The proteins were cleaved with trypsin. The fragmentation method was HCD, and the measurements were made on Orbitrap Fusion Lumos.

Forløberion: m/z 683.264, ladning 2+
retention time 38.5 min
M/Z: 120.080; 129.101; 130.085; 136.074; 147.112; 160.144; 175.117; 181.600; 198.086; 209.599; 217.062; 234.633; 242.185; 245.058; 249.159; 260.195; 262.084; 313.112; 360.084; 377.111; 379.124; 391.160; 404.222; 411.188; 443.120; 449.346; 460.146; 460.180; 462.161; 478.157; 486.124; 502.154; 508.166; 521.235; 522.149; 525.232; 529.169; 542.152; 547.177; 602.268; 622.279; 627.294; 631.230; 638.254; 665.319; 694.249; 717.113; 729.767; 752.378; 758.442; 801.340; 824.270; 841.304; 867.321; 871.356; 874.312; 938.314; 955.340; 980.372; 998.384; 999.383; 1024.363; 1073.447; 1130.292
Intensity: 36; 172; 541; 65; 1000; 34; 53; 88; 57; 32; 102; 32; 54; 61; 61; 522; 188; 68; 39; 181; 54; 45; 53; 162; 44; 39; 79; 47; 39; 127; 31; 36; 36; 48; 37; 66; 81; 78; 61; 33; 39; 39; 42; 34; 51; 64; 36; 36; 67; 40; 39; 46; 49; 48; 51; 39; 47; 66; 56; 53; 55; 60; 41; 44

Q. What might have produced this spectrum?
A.
- M[+15.9949]NDTSFENC[+47.9847]IK (prob. 85%)

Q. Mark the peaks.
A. y1 at 147.112; y2 at 260.195; y3 at 411.188; y4 at 525.232; y6 at 801.340; b2 at 262.084; b3 at 377.111; b4 at 478.157; b7 at 841.304; b8 at 955.340; y1-H2O at 129.101; y1-NH3 at 130.085; y2-H2O at 242.185; b2-CH4SO at 198.086; b2-NH3 at 245.058; b3-CH4SO at 313.112; b3-NH3 at 360.084; b4-H2O at 460.146; b5-H2O at 547.177; b6-H2O at 694.249; b7-NH3 at 824.270; b8-NH3 at 938.314; internal NC[+47.9847]I at 379.124; internal FEN at 391.160; internal ENC[+47.9847]I at 508.166; internal FENC[+47.9847] at 542.152; imm. F at 120.080

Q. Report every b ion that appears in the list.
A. b2, b3, b4, b7 and b8.

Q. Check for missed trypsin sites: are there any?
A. Missed sites: 0.

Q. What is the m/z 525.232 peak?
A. Assignment for m/z 525.232: y4, i.e. the last 4 residues (NCIK), charge 1+.